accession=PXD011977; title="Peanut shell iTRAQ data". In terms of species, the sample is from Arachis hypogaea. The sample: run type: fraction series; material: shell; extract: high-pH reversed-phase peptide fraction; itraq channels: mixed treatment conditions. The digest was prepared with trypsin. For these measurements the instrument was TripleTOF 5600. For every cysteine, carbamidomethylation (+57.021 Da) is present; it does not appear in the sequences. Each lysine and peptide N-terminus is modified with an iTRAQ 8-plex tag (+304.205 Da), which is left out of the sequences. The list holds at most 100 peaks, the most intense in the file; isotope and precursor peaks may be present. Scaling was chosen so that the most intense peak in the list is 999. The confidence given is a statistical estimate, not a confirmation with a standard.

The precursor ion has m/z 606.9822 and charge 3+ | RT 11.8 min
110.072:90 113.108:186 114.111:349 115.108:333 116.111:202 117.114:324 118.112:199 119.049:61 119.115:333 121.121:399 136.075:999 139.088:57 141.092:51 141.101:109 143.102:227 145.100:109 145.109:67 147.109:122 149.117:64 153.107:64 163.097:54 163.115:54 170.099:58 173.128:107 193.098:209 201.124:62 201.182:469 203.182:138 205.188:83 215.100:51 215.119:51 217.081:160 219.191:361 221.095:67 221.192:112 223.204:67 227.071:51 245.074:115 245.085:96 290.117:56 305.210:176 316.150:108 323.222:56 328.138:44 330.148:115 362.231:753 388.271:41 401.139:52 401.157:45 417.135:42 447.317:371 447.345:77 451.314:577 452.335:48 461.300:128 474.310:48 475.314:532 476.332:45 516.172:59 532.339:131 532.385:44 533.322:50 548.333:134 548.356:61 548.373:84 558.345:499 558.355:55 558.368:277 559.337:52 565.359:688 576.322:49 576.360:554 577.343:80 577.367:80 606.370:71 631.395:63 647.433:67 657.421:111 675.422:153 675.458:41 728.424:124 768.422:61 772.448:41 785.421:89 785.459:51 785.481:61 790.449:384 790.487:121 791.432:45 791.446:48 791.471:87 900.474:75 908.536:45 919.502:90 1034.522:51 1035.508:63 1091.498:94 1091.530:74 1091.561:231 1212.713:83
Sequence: GLTVDEDGYNK - 0.99
Formula: C65[13C]14H127N19[15N]2O27; Theoretical neutral mass: 1817.9621 Da; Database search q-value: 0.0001; Observed mass: 1817.925 Da; Order taken from the database: none
Fragment assignments: 113.108 is tag reporter; 114.111 is tag reporter; 115.108 is tag reporter; 116.111 is tag reporter; 117.114 is tag reporter; 118.112 is tag reporter; 119.115 is tag reporter; 121.121 is tag reporter; 136.075 is Imm-Y; 173.128 is int. TV-CO; 201.124 is int. TV; 215.100 is int. VD; 217.081 is int. DE-CO; 245.074 is int. DE; 305.210 is cleaved tag; 316.150 is int. TVD; 362.231 is b1; 447.317 is a2; 451.314 is y1; 475.314 is b2; 548.333 is y2-NH3; 548.373 is a3; 558.355 is b3-H2O; 565.359 is y2; 576.360 is b3; 577.367 is b3 isotope; 647.433 is a4; 657.421 is b4-H2O; 675.422 is b4; 728.424 is y3; 768.422 is y4-NH3; 772.448 is b5-H2O; 785.459 is y4; 790.449 is b5; 791.446 is b5 isotope; 900.474 is y5; 919.502 is b6; 1034.522 is b7; 1091.561 is b8